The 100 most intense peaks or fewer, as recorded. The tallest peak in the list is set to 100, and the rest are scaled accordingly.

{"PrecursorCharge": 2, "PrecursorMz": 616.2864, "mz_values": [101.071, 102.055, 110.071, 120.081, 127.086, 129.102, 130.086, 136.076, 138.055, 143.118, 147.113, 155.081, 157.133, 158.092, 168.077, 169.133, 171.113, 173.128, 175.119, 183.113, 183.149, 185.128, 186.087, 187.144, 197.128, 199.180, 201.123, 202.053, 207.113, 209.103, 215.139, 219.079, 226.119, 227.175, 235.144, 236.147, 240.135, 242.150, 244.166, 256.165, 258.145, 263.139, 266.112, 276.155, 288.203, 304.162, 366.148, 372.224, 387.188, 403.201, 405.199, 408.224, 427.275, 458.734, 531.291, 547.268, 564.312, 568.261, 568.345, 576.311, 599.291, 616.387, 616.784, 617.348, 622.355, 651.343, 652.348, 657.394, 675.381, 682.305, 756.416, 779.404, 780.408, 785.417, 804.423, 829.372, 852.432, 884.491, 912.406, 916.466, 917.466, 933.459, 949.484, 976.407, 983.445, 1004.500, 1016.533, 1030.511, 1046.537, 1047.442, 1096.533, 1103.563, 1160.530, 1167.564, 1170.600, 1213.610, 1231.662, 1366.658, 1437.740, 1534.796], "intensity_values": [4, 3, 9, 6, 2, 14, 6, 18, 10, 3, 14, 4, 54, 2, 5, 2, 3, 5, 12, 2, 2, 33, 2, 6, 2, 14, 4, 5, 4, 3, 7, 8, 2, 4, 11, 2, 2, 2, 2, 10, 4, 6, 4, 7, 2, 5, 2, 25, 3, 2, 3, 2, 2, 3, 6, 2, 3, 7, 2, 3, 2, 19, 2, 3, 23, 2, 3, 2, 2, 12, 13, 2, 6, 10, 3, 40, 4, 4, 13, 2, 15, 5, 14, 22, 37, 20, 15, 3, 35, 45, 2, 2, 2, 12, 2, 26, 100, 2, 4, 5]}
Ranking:
1) ALAM(ox)FNYEEK (very high)
Modifications: oxidation on M4
Theoretical neutral mass: 1230.5591 Da
Bond coverage: 9 of 9
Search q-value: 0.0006
Neutral mass: 1230.558 Da
Residues the ladder does not order: none
Matched peaks:
- a2, 157.133
- y8, 1047.442
- y6, 829.372
- y8-CH4SO, 983.445
- b2, 185.128
- y7, 976.407
- immonium Y, 136.076
- y1-H2O, 129.102
- y1, 147.113
- y7-CH4SO, 912.406
- y5, 682.305
- b3, 256.165
- y2, 276.155
- y4, 568.261
- immonium F, 120.081
- y1-NH3, 130.086
- y2-H2O, 258.145
- y3, 405.199
- y3-H2O, 387.188
- immonium E, 102.055
- y9-CH4SO, 1096.533
- b4, 403.201
- y9, 1160.530
- internal AM(ox)F, 366.148

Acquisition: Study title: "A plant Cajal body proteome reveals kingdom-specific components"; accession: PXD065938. Taxon: Nicotiana benthamiana. For digestion, trypsin was used. Where isotope peaks gave a fragment's charge, it was converted to its singly charged m/z.